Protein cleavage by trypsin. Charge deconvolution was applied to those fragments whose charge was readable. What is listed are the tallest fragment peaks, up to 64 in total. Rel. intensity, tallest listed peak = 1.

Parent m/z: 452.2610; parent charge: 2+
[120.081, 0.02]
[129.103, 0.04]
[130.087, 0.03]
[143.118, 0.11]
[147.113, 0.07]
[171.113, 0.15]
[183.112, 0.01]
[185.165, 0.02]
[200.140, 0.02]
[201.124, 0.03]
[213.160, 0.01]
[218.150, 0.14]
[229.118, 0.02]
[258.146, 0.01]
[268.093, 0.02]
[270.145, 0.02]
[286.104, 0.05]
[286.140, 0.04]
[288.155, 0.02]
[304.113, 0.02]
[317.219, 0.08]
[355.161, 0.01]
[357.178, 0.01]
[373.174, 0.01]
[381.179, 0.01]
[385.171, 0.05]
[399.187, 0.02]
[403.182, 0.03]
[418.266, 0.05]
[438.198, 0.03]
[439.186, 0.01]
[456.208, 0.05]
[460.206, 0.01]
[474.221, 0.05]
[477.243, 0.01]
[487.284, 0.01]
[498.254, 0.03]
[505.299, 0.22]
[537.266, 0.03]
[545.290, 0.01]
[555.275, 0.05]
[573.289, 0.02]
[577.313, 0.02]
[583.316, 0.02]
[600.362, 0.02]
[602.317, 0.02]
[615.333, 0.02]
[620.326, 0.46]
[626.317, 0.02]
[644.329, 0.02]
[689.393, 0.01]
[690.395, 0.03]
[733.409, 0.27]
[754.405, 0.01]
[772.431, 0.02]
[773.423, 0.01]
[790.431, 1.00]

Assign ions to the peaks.
y1 +K = 147.113; y2 +A = 218.150; y3 +V = 317.219; y4 +T = 418.266; y5 +S = 505.299; y6 +D = 620.326; y7 +L = 733.409; y8 +G = 790.431; b2 +LG = 171.113; y1-H2O = 129.103; y1-NH3 = 130.087; y2-H2O = 200.140; y2-NH3 = 201.124; y5-H2O = 487.284; y6-H2O = 602.317; a2 = 143.118; internal LD = 229.118; internal STV-H2O = 270.145; internal DST-H2O = 286.104; internal GLD = 286.140; internal STV = 288.155; internal DST = 304.113; internal GLDS = 373.174; internal DSTV = 403.182

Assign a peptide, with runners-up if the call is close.
LGLDSTVAK (confidence 99%)

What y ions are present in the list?
y1, y2, y3, y4, y5, y6, y7 and y8.

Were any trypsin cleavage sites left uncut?
None present.

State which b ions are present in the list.
b2.

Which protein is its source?
Mannose-6-phosphate isomerase (LOC113505855, A0A7E5WWG3, Trichoplusia ni), residues 15 to 23.